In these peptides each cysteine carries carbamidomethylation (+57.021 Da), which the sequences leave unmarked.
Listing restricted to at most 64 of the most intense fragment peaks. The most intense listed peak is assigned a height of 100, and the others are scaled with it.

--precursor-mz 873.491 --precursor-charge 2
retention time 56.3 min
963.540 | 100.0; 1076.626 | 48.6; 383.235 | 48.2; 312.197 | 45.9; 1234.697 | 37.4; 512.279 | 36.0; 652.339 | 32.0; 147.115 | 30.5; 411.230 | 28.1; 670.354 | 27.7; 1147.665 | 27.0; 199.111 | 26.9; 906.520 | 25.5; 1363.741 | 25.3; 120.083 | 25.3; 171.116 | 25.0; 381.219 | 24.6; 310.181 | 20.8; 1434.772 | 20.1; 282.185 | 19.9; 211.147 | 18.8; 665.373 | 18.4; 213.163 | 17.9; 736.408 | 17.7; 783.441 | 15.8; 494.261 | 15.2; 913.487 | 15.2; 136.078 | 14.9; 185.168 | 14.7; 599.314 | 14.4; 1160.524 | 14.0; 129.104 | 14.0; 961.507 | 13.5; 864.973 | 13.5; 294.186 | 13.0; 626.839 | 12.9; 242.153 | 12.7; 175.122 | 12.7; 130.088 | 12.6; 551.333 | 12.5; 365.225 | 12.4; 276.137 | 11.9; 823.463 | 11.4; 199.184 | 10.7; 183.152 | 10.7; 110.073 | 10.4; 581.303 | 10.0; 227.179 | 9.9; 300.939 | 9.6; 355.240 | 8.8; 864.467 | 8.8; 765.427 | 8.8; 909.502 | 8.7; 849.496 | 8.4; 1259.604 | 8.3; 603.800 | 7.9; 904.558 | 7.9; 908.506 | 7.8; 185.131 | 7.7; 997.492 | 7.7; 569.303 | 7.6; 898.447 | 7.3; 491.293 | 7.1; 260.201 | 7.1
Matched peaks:
147.12,y1 +K
310.18,y2 +Y
381.22,y3 +A
551.33,y5 +GL
665.37,y6 +N
736.41,y7 +A
849.50,y8 +L
906.52,y9 +G
963.54,y10 +G
1076.63,y11 +I
1147.67,y12 +A
1234.70,y13 +S
1363.74,y14 +E
1434.77,y15 +A
199.11,b2 +TP
312.20,b3 +L
383.24,b4 +A
512.28,b5 +E
599.31,b6 +S
670.35,b7 +A
783.44,b8 +I
129.10,y1-18
130.09,y1-17
294.19,b3-18
365.23,b4-18
581.30,b6-18
652.34,b7-18
765.43,b8-18
171.12,a2
355.24,a4
864.97,prec-17^2
183.15,int. PL-28
185.13,int. LA
211.15,int. PL
242.15,int. AIG
282.19,int. PLA
411.23,int. PLAE
569.30,int. PLAESA
136.08,Y immonium
Top candidate: TPLAESAIGGLANGLAYK
Confidence: 0.99
Close rivals: none in contention
Modifications: none | Elemental formula: C78H128N20O25 | Monoisotopic mass: 1744.9359 Da | Matched intensity: 76% | Backbone bonds with an ion: 15 of 17 | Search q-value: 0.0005 | Protein's organism: Brochothrix thermosphacta

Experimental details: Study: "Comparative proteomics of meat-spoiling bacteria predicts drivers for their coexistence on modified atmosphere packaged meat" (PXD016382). Digestion: trypsin. The instrument in this experiment was Q Exactive HF-X; ions were fragmented by HCD.